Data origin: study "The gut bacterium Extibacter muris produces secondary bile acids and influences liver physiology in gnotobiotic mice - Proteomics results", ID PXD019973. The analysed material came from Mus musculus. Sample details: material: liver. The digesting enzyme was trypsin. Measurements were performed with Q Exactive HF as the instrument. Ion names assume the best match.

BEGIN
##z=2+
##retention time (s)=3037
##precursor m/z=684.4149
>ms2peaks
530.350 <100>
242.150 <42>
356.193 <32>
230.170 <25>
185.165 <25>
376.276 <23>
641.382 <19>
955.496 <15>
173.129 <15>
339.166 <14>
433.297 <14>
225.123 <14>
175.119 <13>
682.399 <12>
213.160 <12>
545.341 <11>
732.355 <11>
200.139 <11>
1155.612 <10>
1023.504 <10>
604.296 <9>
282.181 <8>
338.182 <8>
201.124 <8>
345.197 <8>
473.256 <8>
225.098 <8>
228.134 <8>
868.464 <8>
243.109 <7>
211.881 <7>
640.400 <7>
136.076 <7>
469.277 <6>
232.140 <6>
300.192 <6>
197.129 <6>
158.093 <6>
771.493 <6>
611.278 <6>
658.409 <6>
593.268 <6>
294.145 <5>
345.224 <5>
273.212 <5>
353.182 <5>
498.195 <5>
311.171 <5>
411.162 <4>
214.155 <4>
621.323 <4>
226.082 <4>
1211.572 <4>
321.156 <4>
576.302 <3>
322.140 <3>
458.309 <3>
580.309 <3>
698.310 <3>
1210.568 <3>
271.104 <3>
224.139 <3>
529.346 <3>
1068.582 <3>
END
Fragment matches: 376.276 [y1], 433.297 [y2], 530.350 [y3], 658.409 [y4], 771.493 [y5], 242.150 [b2], 356.193 [b3], 469.277 [b4], 640.400 [y4-18], 641.382 [y4-17], 224.139 [b2-18], 225.123 [b2-17], 338.182 [b3-18], 339.166 [b3-17], 580.309 [b5-17], 214.155 [a2], 200.139 [NL-28 internal], 228.134 [NL internal], 243.109 [QN internal], 230.170 [whole tag]
Candidate: LQNLQLQPGK(+229.16), probability 0.99
PTMs: a TMT 6/10/11-plex tag on K10 | Monoisotopic mass: 1366.8135 Da | Precursor mass error: +1.2 ppm | Bonds covered: 8 of 9 | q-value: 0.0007 | Taxon: Mus musculus | Measured neutral mass: 1366.815 Da | Order taken from the database: L1-Q2